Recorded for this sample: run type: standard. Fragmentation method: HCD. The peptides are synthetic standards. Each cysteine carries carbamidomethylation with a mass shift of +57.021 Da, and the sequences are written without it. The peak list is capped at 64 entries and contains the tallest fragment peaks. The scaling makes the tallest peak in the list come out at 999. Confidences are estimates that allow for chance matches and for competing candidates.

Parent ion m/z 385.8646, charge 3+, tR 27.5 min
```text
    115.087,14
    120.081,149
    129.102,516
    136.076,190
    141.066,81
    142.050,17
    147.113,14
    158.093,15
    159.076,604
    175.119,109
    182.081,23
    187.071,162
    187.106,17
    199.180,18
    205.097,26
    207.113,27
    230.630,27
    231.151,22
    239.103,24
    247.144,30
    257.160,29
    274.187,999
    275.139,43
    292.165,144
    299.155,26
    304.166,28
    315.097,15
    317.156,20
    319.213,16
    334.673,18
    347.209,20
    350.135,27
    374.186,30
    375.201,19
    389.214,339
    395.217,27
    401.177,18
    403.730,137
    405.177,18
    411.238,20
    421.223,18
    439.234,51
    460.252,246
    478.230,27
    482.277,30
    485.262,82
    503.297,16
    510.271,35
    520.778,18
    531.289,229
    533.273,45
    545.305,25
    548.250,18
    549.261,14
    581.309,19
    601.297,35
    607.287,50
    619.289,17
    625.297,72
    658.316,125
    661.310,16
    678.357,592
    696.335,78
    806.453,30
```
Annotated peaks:
175.119: y1 +R
274.187: y2 +V
389.214: y3 +D
460.252: y4 +A
230.630: y4++
531.289: y5 +A
678.357: y6 +F
806.453: y7 +K
403.730: y7++
485.262: y8++ +Y
520.778: y9++ +A
187.071: b2 +DA
350.135: b3 +Y
478.230: b4 +K
625.297: b5 +F
696.335: b6 +A
158.093: y1-NH3
257.160: y2-NH3
395.217: y7-NH3++
607.287: b5-H2O
159.076: a2
292.165: int. YK
347.209: int. KFA
405.177: int. FAAD
439.234: int. YKF
510.271: int. AYKF
120.081: imm. F
136.076: imm. Y
Possible sequences:
1. DAYKFAADVR 99%
Modified residues: none | Elemental formula: C52H78N14O16 | Monoisotopic mass: 1154.5720 Da | Precursor error: -0.0 ppm | Explained intensity: 76% | Cleavages seen: 9 of 9 | Precursor neutral mass: 1154.572 Da